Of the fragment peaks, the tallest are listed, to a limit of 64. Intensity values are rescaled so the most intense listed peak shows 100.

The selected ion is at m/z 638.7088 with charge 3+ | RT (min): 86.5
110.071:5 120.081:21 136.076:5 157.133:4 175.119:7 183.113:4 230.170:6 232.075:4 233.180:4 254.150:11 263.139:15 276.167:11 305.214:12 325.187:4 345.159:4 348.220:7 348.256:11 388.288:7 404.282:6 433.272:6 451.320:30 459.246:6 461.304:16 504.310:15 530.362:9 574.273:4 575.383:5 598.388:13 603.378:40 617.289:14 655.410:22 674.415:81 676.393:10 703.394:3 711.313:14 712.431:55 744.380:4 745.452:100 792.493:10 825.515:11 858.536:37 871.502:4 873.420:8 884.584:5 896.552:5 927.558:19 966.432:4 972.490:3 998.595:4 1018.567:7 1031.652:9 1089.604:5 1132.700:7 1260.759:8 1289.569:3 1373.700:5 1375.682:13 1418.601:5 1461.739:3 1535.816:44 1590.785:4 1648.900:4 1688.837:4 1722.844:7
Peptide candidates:
* [TMTpro]-QAVAALC[Carbamidomethyl]ALGGFK[TMTpro] | secure, 99%
Molecular formula: C74[13C]14H146N18[15N]4O22S
Calculated monoisotopic mass: 1913.1054 Da
Order not fixed by the main ion series: none
Ions assigned: 120.081 [immonium F] | 232.075 [C[Carbamidomethyl]A internal] | 305.214 [whole tag] | 345.159 [ALC[Carbamidomethyl] internal] | 433.272 [b1] | 451.320 [y1] | 504.310 [b2] | 575.383 [a3] | 598.388 [y2] | 603.378 [b3] | 655.410 [y3] | 674.415 [b4] | 712.431 [y4] | 745.452 [b5] | 825.515 [y5] | 858.536 [b6] | 896.552 [y6] | 1018.567 [b7] | 1089.604 [b8]

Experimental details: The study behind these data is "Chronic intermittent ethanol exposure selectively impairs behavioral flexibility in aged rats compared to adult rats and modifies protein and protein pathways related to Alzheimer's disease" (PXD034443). Species: Rattus norvegicus. The protein sample was treated with trypsin for digestion. These spectra were measured on Q Exactive HF.